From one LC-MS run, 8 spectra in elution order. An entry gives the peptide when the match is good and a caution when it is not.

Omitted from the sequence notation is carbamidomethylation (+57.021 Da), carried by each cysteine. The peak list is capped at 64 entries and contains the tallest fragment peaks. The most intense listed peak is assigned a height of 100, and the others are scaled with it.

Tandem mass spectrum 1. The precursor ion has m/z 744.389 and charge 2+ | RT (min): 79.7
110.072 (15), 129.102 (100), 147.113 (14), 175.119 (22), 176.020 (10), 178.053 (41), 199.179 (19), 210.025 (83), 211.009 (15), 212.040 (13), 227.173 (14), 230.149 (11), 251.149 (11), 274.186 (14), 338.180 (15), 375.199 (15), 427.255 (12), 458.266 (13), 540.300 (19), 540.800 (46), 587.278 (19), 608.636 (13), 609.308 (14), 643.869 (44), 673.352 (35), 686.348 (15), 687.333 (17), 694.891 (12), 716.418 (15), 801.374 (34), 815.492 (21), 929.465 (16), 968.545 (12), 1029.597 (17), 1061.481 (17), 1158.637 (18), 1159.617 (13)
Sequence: LLEAMKDVPDAER as its M+1 isotope
Confidence: 90%
Also possible: none found
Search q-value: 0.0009; Observed mass: 1486.763 Da (M+1 peak); Order not shown by the fragments: E3-A4, P9-D10, A11-E12
Peak assignments:
110.072 15 n/a
129.102 100 n/a
147.113 14 n/a
175.119 22 y1
176.020 10 n/a
178.053 41 n/a
199.179 19 a2
210.025 83 n/a
211.009 15 n/a
212.040 13 n/a
227.173 14 b2
230.149 11 n/a
251.149 11 n/a
274.186 14 n/a
338.180 15 n/a
375.199 15 y3
427.255 12 b4
458.266 13 n/a
540.300 19 n/a
540.800 46 n/a
587.278 19 y5
608.636 13 n/a
609.308 14 n/a
643.869 44 n/a
673.352 35 n/a
686.348 15 y6
687.333 17 y12^2
694.891 12 n/a
716.418 15 n/a
801.374 34 y7
815.492 21 n/a
929.465 16 y8
968.545 12 n/a
1029.597 17 n/a
1061.481 17 n/a
1158.637 18 n/a
1159.617 13 n/a

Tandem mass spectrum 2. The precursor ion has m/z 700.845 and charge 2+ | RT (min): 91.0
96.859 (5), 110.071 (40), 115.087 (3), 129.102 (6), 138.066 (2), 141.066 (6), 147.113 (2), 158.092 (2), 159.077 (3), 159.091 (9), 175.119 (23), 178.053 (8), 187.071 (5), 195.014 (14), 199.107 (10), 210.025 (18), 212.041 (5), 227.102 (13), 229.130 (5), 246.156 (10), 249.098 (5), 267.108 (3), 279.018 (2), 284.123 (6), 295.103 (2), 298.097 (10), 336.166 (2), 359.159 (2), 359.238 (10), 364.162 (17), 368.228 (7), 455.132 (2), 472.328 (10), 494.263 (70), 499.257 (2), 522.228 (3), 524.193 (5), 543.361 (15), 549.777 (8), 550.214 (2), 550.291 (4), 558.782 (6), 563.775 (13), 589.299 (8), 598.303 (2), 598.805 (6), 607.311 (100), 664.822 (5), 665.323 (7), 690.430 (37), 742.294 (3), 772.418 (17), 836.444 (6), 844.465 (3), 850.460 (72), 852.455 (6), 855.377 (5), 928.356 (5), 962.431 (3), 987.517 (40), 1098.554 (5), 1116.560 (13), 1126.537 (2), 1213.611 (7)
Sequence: ADPEHCFALIAR as its M+1 isotope
Confidence: 99%
Also possible: none found
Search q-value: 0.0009; Observed mass: 1399.675 Da (M+1 peak); Order not shown by the fragments: none
Peak assignments:
96.859 5 n/a
110.071 40 immonium H
115.087 3 n/a
129.102 6 n/a
138.066 2 n/a
141.066 6 n/a
147.113 2 n/a
158.092 2 y1-NH3
159.077 3 a2
159.091 9 n/a
175.119 23 y1
178.053 8 n/a
187.071 5 b2
195.014 14 n/a
199.107 10 internal PE-CO
210.025 18 n/a
212.041 5 n/a
227.102 13 internal PE
229.130 5 y2-NH3
246.156 10 y2
249.098 5 internal EH-H2O
267.108 3 internal EH
279.018 2 n/a
284.123 6 b3
295.103 2 n/a
298.097 10 internal HC
336.166 2 n/a
359.159 2 n/a
359.238 10 y3
364.162 17 internal PEH
368.228 7 n/a
455.132 2 n/a
472.328 10 y4
494.263 70 y8^2
499.257 2 n/a
522.228 3 n/a
524.193 5 internal PEHC
543.361 15 y5
549.777 8 y9-H2O^2
550.214 2 n/a
550.291 4 n/a
558.782 6 y9^2
563.775 13 n/a
589.299 8 n/a
598.303 2 y10-H2O^2
598.805 6 y10-H2O^2 isotope
607.311 100 y10^2
664.822 5 y11^2
665.323 7 y11^2 isotope
690.430 37 y6
742.294 3 internal PEHCFA
772.418 17 n/a
836.444 6 n/a
844.465 3 n/a
850.460 72 y7
852.455 6 n/a
855.377 5 n/a
928.356 5 b8
962.431 3 n/a
987.517 40 y8
1098.554 5 y9-H2O
1116.560 13 y9
1126.537 2 n/a
1213.611 7 y10

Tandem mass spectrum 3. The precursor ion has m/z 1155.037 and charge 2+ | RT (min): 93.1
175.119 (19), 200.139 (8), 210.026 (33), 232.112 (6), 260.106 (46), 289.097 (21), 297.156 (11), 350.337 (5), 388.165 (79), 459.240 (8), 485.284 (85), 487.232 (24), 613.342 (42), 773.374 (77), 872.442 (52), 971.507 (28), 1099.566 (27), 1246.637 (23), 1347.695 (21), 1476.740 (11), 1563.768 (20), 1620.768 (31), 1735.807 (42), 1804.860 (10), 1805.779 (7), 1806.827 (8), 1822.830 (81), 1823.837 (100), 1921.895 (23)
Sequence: VCQVSN[Deamidated]GSETFQVVCGAPNVR
Confidence: 99%
Also possible: none found
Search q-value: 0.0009; Observed mass: 2308.059 Da; Order not shown by the fragments: V1-C2, G16-A17, P18-V20
Peak assignments:
175.119 19 y1
200.139 8 n/a
210.026 33 n/a
232.112 6 a2
260.106 46 b2
289.097 21 internal CQ
297.156 11 n/a
350.337 5 n/a
388.165 79 b3
459.240 8 a4
485.284 85 y4
487.232 24 b4
613.342 42 y6
773.374 77 y7
872.442 52 y8
971.507 28 y9
1099.566 27 y10
1246.637 23 y11
1347.695 21 y12
1476.740 11 y13
1563.768 20 y14
1620.768 31 y15
1735.807 42 y16
1804.860 10 n/a
1805.779 7 n/a
1806.827 8 n/a
1822.830 81 y17
1823.837 100 y17 isotope
1921.895 23 y18

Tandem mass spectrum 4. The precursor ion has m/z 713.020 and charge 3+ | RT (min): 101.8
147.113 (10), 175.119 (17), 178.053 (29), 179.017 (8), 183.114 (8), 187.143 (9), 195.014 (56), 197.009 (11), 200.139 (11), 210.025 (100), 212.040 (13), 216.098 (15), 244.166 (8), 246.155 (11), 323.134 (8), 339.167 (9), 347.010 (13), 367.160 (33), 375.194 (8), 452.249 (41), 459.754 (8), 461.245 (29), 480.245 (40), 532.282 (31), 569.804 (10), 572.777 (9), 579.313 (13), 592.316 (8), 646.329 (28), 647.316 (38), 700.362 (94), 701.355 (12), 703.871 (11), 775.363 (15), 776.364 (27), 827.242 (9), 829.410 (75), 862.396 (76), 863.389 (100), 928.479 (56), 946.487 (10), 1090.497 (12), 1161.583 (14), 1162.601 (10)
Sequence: FKNTIDNLTNISEN[Deamidated]ATNAR
Confidence: 60%
Also possible: FKNTIDNLTN[Deamidated]ISENATNAR (prob. 20%)
The doubt is over which residue is modified.
Observed mass: 2136.038 Da
Peak assignments (top candidate):
147.113 10 n/a
175.119 17 y1
178.053 29 n/a
179.017 8 n/a
183.114 8 n/a
187.143 9 n/a
195.014 56 n/a
197.009 11 n/a
200.139 11 n/a
210.025 100 n/a
212.040 13 n/a
216.098 15 n/a
244.166 8 n/a
246.155 11 y2
323.134 8 n/a
339.167 9 n/a
347.010 13 n/a
367.160 33 n/a
375.194 8 n/a
452.249 41 n/a
459.754 8 n/a
461.245 29 y4
480.245 40 n/a
532.282 31 y5
569.804 10 n/a
572.777 9 b10-NH3^2
579.313 13 n/a
592.316 8 n/a
646.329 28 n/a
647.316 38 y6
700.362 94 n/a
701.355 12 b6-H2O
703.871 11 n/a
775.363 15 n/a
776.364 27 y7
827.242 9 n/a
829.410 75 n/a
862.396 76 n/a
863.389 100 y8
928.479 56 b8-H2O
946.487 10 b8
1090.497 12 y10
1161.583 14 b10
1162.601 10 n/a

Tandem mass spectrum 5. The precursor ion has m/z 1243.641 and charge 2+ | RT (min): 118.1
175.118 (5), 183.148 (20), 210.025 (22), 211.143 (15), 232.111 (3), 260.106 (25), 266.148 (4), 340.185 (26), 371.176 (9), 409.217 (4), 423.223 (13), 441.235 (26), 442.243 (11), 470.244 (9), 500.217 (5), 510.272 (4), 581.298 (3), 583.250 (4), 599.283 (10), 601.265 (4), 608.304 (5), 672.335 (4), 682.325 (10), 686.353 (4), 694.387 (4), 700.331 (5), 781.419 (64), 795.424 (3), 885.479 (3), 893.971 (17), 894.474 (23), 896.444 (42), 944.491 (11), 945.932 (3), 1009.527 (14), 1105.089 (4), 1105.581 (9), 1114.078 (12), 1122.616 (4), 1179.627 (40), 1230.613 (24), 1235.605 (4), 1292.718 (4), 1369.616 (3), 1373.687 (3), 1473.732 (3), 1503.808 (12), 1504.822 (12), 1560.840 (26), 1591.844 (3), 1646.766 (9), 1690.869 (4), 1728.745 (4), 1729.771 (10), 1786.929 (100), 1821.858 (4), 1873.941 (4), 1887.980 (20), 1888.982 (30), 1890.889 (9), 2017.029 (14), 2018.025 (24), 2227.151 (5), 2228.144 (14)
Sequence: VCPIETPEGPNIGLIN[Deamidated]SLATYAR
Confidence: 99%
Also possible: none found
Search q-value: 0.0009; Observed mass: 2485.267 Da; Order not shown by the fragments: V1-C2, P3-I4, P7-E8, P10-N11, Y21-A22
Peak assignments:
175.118 5 y1
183.148 20 internal PI-CO
210.025 22 n/a
211.143 15 internal PI
232.111 3 a2
260.106 25 b2
266.148 4 n/a
340.185 26 internal PIE
371.176 9 internal CPI
409.217 4 y3
423.223 13 n/a
441.235 26 internal PIET
442.243 11 a4
470.244 9 b4
500.217 5 internal CPIE
510.272 4 y4
581.298 3 y5
583.250 4 n/a
599.283 10 b5
601.265 4 n/a
608.304 5 internal PEGPNI
672.335 4 a6
682.325 10 b6-H2O
686.353 4 n/a
694.387 4 y6
700.331 5 b6
781.419 64 y7
795.424 3 n/a
885.479 3 n/a
893.971 17 y17^2
894.474 23 y17^2 isotope
896.444 42 y8
944.491 11 y18^2
945.932 3 n/a
1009.527 14 y9
1105.089 4 y21-H2O^2
1105.581 9 y10-NH3
1114.078 12 y21^2
1122.616 4 y10
1179.627 40 y11
1230.613 24 n/a
1235.605 4 n/a
1292.718 4 y12
1369.616 3 n/a
1373.687 3 n/a
1473.732 3 n/a
1503.808 12 y14
1504.822 12 y14 isotope
1560.840 26 y15
1591.844 3 n/a
1646.766 9 n/a
1690.869 4 n/a
1728.745 4 n/a
1729.771 10 n/a
1786.929 100 y17
1821.858 4 n/a
1873.941 4 n/a
1887.980 20 y18
1888.982 30 y18 isotope
1890.889 9 n/a
2017.029 14 y19
2018.025 24 y19 isotope
2227.151 5 y21
2228.144 14 n/a

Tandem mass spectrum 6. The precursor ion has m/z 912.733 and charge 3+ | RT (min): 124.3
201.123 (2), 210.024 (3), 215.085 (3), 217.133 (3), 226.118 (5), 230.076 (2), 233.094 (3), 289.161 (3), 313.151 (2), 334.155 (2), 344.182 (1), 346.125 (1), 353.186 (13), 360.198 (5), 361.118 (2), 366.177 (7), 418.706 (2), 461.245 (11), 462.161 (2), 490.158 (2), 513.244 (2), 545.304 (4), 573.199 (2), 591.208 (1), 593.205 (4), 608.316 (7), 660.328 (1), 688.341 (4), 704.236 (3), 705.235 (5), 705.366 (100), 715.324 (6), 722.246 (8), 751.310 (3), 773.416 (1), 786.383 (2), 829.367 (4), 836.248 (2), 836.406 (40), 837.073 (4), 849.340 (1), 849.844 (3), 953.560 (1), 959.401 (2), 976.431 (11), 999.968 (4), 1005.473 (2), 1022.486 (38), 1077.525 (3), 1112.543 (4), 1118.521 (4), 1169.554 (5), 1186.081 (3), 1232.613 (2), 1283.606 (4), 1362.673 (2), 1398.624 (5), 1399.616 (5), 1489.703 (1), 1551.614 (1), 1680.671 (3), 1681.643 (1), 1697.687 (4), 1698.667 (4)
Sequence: MTMNDEP[Oxidation]QSSSLDNFWMPFTANR as its M+1 isotope
Confidence: 90%
Also possible: none found
Observed mass: 2735.177 Da (M+1 peak); Order not shown by the fragments: M1-T2, M3-D5, P7-L12, N22-R23
Peak assignments:
201.123 2 internal SL
210.024 3 n/a
215.085 3 b2-H2O
217.133 3 n/a
226.118 5 n/a
230.076 2 internal ND
233.094 3 b2
289.161 3 y2
313.151 2 n/a
334.155 2 internal FW
344.182 1 y6-H2O^2
346.125 1 b3-H2O
353.186 13 y6^2
360.198 5 y3
361.118 2 internal MND
366.177 7 n/a
418.706 2 y7^2
461.245 11 y4
462.161 2 internal TMND
490.158 2 internal MNDE
513.244 2 n/a
545.304 4 n/a
573.199 2 n/a
591.208 1 n/a
593.205 4 b5
608.316 7 y5
660.328 1 n/a
688.341 4 y6-NH3
704.236 3 b6-H2O
705.235 5 b6-H2O isotope
705.366 100 y6
715.324 6 n/a
722.246 8 b6
751.310 3 n/a
773.416 1 n/a
786.383 2 n/a
829.367 4 n/a
836.248 2 n/a
836.406 40 y7
837.073 4 n/a
849.340 1 n/a
849.844 3 n/a
953.560 1 n/a
959.401 2 n/a
976.431 11 n/a
999.968 4 n/a
1005.473 2 n/a
1022.486 38 y8
1077.525 3 n/a
1112.543 4 n/a
1118.521 4 n/a
1169.554 5 y9
1186.081 3 n/a
1232.613 2 n/a
1283.606 4 y10
1362.673 2 n/a
1398.624 5 y11
1399.616 5 y11 isotope
1489.703 1 n/a
1551.614 1 n/a
1680.671 3 n/a
1681.643 1 n/a
1697.687 4 n/a
1698.667 4 n/a

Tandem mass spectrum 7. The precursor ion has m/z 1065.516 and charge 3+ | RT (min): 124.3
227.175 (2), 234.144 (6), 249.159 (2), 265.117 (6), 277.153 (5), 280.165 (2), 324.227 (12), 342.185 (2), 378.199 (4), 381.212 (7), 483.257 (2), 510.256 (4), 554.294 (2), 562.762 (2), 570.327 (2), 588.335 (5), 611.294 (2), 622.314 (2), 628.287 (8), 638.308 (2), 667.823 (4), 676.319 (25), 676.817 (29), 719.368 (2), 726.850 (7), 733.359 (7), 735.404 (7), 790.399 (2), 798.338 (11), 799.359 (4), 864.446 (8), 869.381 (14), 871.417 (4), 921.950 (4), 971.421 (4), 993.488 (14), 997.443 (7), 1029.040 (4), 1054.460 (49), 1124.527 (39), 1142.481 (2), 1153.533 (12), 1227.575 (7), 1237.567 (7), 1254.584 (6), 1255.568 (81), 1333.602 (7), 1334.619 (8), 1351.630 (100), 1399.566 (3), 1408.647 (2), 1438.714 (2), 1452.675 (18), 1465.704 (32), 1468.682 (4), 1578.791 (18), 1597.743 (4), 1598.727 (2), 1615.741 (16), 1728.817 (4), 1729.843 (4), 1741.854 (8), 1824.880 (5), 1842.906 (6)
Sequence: LLEEHLEEMMPIIYTPTVGQACQEFSK as its M+1 isotope
Confidence: 99%
Also possible: none found
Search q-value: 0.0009; Observed mass: 3193.526 Da (M+1 peak); Order not shown by the fragments: E3-H5, S26-K27
Peak assignments:
227.175 2 b2
234.144 6 y2
249.159 2 internal IY-CO
265.117 6 internal YT
277.153 5 internal IY
280.165 2 n/a
324.227 12 internal PII
342.185 2 internal MPI
378.199 4 internal IYT
381.212 7 y3
483.257 2 internal PTVGQ
510.256 4 y4
554.294 2 internal PTVGQA
562.762 2 b9^2
570.327 2 n/a
588.335 5 internal PIIYT
611.294 2 n/a
622.314 2 b5
628.287 8 b10^2
638.308 2 y5
667.823 4 n/a
676.319 25 y12^2
676.817 29 b11^2
719.368 2 n/a
726.850 7 y13^2
733.359 7 b12^2
735.404 7 b6
790.399 2 n/a
798.338 11 y6
799.359 4 y14-H2O^2
864.446 8 b7
869.381 14 y7
871.417 4 b14^2
921.950 4 b15^2
971.421 4 n/a
993.488 14 b8
997.443 7 y8
1029.040 4 n/a
1054.460 49 y9
1124.527 39 b9
1142.481 2 n/a
1153.533 12 y10
1227.575 7 a10
1237.567 7 b10-H2O
1254.584 6 y11
1255.568 81 b10
1333.602 7 y12-H2O
1334.619 8 b11-H2O
1351.630 100 y12
1399.566 3 n/a
1408.647 2 n/a
1438.714 2 n/a
1452.675 18 y13
1465.704 32 b12
1468.682 4 n/a
1578.791 18 b13
1597.743 4 y14-H2O
1598.727 2 y14-NH3
1615.741 16 y14
1728.817 4 y15
1729.843 4 n/a
1741.854 8 b14
1824.880 5 b15-H2O
1842.906 6 b15

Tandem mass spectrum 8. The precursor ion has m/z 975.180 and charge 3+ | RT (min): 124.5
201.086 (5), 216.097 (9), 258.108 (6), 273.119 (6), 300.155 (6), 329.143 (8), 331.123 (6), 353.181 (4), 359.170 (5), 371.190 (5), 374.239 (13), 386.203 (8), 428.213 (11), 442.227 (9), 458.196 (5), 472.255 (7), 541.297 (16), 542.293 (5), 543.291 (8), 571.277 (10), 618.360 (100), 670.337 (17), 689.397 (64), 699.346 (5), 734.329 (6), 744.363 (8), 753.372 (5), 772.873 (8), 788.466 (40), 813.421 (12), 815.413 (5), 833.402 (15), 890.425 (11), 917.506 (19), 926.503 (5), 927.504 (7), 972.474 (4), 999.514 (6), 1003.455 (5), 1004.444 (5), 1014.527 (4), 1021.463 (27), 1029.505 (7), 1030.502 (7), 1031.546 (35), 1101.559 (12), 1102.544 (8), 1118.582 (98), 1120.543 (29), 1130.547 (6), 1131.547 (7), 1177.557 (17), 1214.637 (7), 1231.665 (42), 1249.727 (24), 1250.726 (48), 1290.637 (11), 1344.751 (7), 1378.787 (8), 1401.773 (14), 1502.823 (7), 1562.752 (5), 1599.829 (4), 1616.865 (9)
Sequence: VAEQLEYGM[Oxidation]VGINTGLISNEVAPFGGIK as its M+1 isotope
Confidence: 90%
Also possible: none found
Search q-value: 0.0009; Observed mass: 2922.518 Da (M+1 peak); Order not shown by the fragments: V1-E3, M9-I12, P23-F24, G25-K28
Peak assignments:
201.086 5 internal AE
216.097 9 internal NT
258.108 6 internal EQ
273.119 6 internal NTG
300.155 6 b3
329.143 8 internal AEQ
331.123 6 internal SNE
353.181 4 internal EQL-H2O
359.170 5 internal PFGG
371.190 5 internal EQL
374.239 13 y4
386.203 8 internal GINT
428.213 11 b4
442.227 9 internal AEQL
458.196 5 n/a
472.255 7 internal PFGGI
541.297 16 b5
542.293 5 n/a
543.291 8 n/a
571.277 10 n/a
618.360 100 y6
670.337 17 b6
689.397 64 y7
699.346 5 n/a
734.329 6 n/a
744.363 8 n/a
753.372 5 n/a
772.873 8 n/a
788.466 40 y8
813.421 12 n/a
815.413 5 n/a
833.402 15 b7
890.425 11 b8
917.506 19 y9
926.503 5 n/a
927.504 7 n/a
972.474 4 n/a
999.514 6 n/a
1003.455 5 n/a
1004.444 5 n/a
1014.527 4 y10-NH3
1021.463 27 n/a
1029.505 7 n/a
1030.502 7 n/a
1031.546 35 y10
1101.559 12 y11-NH3
1102.544 8 n/a
1118.582 98 y11
1120.543 29 n/a
1130.547 6 n/a
1131.547 7 n/a
1177.557 17 n/a
1214.637 7 y12-NH3
1231.665 42 y12
1249.727 24 n/a
1250.726 48 n/a
1290.637 11 n/a
1344.751 7 y13
1378.787 8 n/a
1401.773 14 y14
1502.823 7 y15
1562.752 5 n/a
1599.829 4 y16-NH3
1616.865 9 y16

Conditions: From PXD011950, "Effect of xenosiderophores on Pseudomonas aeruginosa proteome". The sample analysed here came from Pseudomonas aeruginosa PAO1. The study asks how Pseudomonas aeruginosa changes its proteome when it senses siderophores made by other microbes (xenosiderophores). PAO1 was grown under iron starvation with or without different xenosiderophores, and cell lysates were analysed by shotgun proteomics in biological triplicates. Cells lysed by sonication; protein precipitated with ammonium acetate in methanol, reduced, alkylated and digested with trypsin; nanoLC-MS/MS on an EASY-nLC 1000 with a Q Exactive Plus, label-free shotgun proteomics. The sample: strain: PAO1; material: cell lysate; medium: iron-starvation medium. Protein cleavage by trypsin.